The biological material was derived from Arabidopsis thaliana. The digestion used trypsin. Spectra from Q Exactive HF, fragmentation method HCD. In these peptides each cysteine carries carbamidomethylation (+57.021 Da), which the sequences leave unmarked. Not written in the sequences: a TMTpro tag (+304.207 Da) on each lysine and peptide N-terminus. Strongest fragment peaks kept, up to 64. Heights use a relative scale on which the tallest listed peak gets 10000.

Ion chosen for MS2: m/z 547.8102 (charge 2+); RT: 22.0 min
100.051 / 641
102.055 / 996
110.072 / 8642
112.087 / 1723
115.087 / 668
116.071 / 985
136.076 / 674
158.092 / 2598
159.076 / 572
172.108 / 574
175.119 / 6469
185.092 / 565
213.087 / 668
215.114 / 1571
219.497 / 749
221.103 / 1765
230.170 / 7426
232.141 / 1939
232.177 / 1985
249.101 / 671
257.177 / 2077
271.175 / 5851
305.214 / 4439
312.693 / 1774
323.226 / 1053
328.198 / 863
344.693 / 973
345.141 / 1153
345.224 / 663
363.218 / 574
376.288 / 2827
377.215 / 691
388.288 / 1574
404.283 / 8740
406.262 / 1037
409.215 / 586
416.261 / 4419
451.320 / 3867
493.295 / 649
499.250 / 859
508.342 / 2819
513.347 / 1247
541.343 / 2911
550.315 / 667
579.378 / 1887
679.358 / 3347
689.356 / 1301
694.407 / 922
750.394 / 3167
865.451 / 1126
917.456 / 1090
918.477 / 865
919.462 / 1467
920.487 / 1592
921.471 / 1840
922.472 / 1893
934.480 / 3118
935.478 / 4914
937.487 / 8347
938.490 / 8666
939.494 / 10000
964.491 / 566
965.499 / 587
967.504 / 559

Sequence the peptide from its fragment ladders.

Precursor m/z 547.8102, charge 2+, neutral mass 1093.606 Da.

y series from the C-terminal end, starting value H2O + H+ (19.018):
y1 175.119: +156.101 = R
y2 232.141: +57.022 = G
y3 345.224: +113.083 = L/I
y4 416.261: +71.037 = A
y? 689.356: +273.095 = possibly C(+57.02) + L/I, or S + W
MH+ minus the last y ion: 405.26 = T with the terminal +304.21

The b series goes from the N-terminus, and its starting value is a proton (1.007):
b1 406.262: +405.255 = T with the terminal +304.21
b2 493.295: +87.033 = S
b3 550.315: +57.020 = G
b4 679.358: +129.043 = E
b5 750.394: +71.036 = A
Remainder from the last b ion to MH+ minus water: 326.21 = an unread stretch

Matched to TSGEALGR, 1093.605 Da calc. The masses do not tell L from I, so that choice is not read from the ladders.

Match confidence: high, 99%
Identified fragments: immonium E at 102.055, immonium R-NH3 at 112.087, y(1)-NH3 at 158.092, y(1) at 175.119, y(2)-NH3 at 215.114, y(2) at 232.141, cleaved tag at 305.214, y(3)-NH3 at 328.198, y(3) at 345.224, b(1) at 406.262, y(4) at 416.261, b(2) at 493.295, b(3) at 550.315, b(4) at 679.358, y(7) at 689.356, b(5) at 750.394